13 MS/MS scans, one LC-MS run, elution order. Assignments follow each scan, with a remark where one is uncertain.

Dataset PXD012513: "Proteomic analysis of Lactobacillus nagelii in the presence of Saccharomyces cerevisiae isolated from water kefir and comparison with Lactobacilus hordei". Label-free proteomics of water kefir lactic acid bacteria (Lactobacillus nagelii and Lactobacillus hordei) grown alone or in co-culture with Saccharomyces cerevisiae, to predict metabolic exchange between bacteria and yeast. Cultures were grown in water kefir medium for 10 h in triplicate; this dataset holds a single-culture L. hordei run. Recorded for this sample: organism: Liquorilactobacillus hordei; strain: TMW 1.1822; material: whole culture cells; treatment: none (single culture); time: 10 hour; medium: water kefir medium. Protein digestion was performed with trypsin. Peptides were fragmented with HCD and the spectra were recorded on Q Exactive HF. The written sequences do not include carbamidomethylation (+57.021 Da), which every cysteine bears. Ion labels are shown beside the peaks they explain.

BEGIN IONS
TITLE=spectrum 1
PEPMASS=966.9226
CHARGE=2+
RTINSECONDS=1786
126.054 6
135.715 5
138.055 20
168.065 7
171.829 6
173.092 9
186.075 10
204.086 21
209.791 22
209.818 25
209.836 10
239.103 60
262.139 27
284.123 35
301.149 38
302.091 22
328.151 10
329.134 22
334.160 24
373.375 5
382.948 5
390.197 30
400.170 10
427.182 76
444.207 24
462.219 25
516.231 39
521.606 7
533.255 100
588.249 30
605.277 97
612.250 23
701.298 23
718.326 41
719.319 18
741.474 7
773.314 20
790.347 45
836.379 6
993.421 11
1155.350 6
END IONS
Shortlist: unidentified

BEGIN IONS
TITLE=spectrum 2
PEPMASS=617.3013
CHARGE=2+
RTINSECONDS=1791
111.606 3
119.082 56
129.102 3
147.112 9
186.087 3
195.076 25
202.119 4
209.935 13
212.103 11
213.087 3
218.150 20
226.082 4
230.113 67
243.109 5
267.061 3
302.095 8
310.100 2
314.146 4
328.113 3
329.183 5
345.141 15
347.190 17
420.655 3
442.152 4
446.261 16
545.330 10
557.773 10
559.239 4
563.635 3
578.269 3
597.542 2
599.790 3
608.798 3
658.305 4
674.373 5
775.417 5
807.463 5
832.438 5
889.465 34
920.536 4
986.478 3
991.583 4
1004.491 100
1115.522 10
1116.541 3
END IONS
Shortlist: no confident match

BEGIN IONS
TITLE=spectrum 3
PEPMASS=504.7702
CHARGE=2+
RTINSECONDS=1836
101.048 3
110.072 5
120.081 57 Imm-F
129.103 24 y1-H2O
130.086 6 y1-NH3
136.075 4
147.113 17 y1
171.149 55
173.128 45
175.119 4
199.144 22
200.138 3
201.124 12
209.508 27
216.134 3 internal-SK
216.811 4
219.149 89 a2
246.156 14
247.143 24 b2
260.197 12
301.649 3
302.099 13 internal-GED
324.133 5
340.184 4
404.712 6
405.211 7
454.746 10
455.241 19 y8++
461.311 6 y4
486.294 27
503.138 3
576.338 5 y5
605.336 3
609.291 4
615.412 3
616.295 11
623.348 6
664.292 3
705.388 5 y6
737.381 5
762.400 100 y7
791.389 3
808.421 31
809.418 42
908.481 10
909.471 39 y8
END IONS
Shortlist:
1. VFGEDSKVK	95%

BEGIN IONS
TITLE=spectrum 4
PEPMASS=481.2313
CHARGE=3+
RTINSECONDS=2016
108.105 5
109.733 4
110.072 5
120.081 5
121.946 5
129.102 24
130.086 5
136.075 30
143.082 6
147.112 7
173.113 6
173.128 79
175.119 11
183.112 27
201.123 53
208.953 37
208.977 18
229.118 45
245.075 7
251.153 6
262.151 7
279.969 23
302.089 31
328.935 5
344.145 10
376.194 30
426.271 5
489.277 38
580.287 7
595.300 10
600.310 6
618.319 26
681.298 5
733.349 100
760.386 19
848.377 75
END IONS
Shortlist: not identified

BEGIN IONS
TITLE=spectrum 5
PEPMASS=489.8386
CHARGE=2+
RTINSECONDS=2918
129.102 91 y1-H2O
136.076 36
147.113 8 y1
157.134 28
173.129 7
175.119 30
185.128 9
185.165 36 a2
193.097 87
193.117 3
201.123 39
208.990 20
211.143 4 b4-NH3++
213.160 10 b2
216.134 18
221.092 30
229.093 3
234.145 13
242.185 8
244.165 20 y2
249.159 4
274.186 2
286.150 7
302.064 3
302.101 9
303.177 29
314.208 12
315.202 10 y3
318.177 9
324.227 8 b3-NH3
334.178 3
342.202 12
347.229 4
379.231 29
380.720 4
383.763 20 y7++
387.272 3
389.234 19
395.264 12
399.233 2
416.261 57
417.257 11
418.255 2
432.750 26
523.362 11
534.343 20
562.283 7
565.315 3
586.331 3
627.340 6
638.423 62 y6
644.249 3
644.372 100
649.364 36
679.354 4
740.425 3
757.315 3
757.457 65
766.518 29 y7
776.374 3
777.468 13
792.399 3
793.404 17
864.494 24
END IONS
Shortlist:
1. VIKPLIAPK	65%
2. other	35%

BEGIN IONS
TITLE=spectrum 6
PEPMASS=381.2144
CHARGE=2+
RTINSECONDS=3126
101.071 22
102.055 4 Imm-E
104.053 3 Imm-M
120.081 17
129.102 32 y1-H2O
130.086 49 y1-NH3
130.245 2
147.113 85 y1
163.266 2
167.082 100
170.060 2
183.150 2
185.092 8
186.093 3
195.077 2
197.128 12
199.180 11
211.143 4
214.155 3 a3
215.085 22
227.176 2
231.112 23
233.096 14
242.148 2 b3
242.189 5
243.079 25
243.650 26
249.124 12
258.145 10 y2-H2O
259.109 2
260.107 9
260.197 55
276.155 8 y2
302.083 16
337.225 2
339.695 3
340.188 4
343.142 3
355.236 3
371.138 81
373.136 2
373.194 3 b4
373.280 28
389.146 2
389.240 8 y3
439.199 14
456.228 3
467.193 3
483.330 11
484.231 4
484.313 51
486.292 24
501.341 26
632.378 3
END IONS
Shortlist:
1. LGAMLEK	40%
2. other	60%

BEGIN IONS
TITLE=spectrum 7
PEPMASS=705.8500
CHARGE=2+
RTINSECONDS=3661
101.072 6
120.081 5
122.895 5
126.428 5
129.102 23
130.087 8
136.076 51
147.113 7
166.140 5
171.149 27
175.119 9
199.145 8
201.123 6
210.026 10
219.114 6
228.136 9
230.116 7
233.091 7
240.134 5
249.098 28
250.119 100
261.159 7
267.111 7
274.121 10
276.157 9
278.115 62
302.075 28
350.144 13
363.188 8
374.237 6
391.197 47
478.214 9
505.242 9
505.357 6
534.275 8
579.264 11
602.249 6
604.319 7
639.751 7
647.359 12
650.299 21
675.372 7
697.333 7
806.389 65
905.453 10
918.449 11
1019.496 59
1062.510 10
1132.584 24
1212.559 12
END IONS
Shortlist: no confident match

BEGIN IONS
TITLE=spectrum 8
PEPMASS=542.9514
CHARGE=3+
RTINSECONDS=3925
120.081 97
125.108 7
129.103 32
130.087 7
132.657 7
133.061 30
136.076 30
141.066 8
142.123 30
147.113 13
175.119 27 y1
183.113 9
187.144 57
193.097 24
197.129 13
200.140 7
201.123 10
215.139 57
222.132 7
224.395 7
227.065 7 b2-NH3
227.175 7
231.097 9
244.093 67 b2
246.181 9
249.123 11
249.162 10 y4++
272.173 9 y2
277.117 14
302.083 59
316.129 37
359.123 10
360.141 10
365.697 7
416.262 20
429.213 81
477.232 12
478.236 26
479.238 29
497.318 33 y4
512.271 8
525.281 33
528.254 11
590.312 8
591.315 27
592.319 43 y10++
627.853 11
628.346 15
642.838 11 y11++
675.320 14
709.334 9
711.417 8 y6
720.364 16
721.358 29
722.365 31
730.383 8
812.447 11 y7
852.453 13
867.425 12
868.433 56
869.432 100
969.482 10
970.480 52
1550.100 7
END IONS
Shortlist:
1. DQVTEELTDVPKPR	90%

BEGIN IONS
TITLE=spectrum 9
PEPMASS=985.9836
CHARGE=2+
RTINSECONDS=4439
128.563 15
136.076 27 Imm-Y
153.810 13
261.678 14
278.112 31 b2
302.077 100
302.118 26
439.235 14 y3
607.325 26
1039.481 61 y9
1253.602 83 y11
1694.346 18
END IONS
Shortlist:
1. YNLGNGVTINSADNVYTR	60%
2. other	40%

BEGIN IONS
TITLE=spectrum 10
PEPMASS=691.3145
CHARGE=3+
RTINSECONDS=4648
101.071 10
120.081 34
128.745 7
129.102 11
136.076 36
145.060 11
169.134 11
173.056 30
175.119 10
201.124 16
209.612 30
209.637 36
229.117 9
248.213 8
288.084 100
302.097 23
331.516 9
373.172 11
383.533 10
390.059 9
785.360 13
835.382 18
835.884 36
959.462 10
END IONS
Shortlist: unidentified

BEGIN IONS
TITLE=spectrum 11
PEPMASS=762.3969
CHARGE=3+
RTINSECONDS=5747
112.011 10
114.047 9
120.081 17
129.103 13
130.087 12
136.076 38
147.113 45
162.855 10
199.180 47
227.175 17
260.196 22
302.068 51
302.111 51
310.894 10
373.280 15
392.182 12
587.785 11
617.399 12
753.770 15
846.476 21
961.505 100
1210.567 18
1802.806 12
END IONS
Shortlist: no peptide assigned

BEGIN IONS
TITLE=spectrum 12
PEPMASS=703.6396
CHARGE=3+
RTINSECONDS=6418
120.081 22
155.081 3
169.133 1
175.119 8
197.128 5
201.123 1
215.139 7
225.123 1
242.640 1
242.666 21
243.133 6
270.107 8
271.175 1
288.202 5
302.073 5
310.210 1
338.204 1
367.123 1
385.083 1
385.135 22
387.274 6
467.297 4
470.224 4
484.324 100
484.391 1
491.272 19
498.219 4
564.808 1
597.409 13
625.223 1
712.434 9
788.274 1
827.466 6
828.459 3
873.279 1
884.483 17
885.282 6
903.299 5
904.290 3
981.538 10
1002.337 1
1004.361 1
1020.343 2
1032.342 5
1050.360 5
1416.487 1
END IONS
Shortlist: not identified

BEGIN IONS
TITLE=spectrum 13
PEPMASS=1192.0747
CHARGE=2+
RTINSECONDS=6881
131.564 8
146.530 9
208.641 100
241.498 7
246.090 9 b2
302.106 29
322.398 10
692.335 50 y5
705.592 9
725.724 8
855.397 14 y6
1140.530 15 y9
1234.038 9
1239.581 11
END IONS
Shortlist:
1. MNIQGPFEQVVADVYPEYQR	90%